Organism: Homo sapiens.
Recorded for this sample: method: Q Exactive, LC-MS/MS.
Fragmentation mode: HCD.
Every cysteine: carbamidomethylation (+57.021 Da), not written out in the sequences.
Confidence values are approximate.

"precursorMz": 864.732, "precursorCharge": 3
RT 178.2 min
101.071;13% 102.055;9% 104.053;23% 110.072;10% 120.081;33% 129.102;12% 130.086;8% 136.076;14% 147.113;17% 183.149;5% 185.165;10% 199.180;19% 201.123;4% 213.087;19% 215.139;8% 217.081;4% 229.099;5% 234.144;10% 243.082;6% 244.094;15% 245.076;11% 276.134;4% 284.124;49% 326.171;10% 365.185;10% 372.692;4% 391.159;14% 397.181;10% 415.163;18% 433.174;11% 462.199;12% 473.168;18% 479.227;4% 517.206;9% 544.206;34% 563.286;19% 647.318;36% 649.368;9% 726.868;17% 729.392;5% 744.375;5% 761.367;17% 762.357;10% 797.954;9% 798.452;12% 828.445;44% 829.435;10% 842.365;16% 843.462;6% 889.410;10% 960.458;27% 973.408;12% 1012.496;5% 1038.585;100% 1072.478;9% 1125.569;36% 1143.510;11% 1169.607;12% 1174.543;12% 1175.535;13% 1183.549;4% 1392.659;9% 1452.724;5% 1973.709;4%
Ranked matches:
1. AAMQDPEVMVAFQDVAQNPANMSK	0.99
Modifications: none
Chemical formula: C109H174N30O37S3
Calculated monoisotopic mass: 2591.1818 Da
Neutral mass: 2591.174 Da
Order not shown by the fragments: A1-D5, P6-V8, F12-Q13, D14-V15, P19-A20
Ions assigned: 101.071 [imm Q] | 102.055 [imm E] | 104.053 [imm M] | 120.081 [imm F] | 129.102 [y1-18] | 130.086 [y1-17] | 147.113 [y1] | 234.144 [y2] | 326.171 [internal-PEV] | 365.185 [y3] | 391.159 [internal-FQD] | 397.181 [internal-NPAN] | 462.199 [y4-17] | 479.227 [y4] | 517.206 [b5] | 647.318 [y6] | 761.367 [y7] | 842.365 [b8] | 889.410 [y8] | 960.458 [y9] | 973.408 [b9] | 1072.478 [b10] | 1143.510 [b11] | 1174.543 [y11]